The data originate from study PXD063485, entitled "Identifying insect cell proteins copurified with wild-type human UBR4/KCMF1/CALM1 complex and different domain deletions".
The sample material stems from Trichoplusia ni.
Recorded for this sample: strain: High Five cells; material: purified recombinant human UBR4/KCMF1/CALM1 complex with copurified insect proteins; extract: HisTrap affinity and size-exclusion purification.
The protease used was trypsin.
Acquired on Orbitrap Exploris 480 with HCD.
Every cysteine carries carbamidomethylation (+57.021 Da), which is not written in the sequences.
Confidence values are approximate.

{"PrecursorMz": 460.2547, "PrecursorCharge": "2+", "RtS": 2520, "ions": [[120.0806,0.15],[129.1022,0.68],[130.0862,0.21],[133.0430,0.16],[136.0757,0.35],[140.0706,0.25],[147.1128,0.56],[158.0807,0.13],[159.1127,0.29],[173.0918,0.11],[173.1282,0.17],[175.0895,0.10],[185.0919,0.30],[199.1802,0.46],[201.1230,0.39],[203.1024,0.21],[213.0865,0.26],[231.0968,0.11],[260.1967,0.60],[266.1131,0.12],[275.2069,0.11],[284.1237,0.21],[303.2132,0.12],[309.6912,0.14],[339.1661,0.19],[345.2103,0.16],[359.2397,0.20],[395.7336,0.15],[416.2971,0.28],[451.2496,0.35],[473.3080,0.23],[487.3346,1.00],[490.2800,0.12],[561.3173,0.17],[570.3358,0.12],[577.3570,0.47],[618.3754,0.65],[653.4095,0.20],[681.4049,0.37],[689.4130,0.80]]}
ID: ETAMAIRK
Conf.: confident
Monoisotopic mass: 918.4957 Da
Intensity explained: 52%
Bond coverage: 7 of 7
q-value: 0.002
Taxon: Trichoplusia ni
Measured neutral mass: 918.495 Da
Peak annotations: 487.3346 is y4, 689.4130 is y6, 129.1022 is y1-H2O, 618.3754 is y5, 147.1128 is y1, 451.2496 is precursor-H2O^2, 416.2971 is y3, 213.0865 is b2-H2O, 203.1024 is a2, 284.1237 is b3-H2O, 130.0862 is y1-NH3, 345.2103 is y6^2, 395.7336 is y7^2, 309.6912 is y5^2, 303.2132 is y2, 173.0918 is int(TA), 231.0968 is b2